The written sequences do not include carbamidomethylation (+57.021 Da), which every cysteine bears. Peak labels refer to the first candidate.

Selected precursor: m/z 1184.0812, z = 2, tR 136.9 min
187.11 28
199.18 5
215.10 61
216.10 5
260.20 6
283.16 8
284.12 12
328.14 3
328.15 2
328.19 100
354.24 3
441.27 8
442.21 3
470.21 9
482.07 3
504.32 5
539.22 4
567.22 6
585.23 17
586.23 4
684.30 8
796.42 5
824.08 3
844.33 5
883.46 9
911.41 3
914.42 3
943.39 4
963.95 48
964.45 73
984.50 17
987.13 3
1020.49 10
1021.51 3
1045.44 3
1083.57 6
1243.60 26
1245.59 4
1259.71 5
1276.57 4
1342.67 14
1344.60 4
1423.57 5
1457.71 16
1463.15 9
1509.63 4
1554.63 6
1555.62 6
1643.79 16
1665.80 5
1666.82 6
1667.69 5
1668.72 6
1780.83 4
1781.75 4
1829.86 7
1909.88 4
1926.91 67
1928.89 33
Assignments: 260.20 y2 | 504.32 y4 | 796.42 y6 | 883.46 y7 | 984.50 y8 | 1083.57 y9 | 1243.60 y10 | 1342.67 y11 | 1457.71 y12 | 1643.79 y13 | 1926.91 y16 | 963.95 y16(2+) | 1020.49 y17(2+) | 215.10 b2 | 328.19 b3 | 441.27 b4 | 1909.88 y16-NH3 | 187.11 a2 | 284.12 int. PGE | 470.21 int. PGEW | 585.23 int. PGEWD | 964.45 y16(2+) M+1
Sequence: DVLLPGEWDVCVTSYEMLIK (secure, 99%)
Precursor mass error: -2.5 ppm
Matched intensity: 74%
Backbone bonds with an ion: 13 of 19
Measured neutral mass: 2366.148 Da
Order not fixed by the main ion series: D1-V2, P5-E7, Y15-E16, M17-L18, I19-K20

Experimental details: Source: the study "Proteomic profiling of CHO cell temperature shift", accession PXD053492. The analysed material came from Cricetulus griseus. Sample details: strain: CHO-K1 (monoclonal antibody producing); material: cells; medium: SFM-II; treatment: 37 °C (no shift). Digestion protease: trypsin. These are HCD spectra acquired on Orbitrap Eclipse.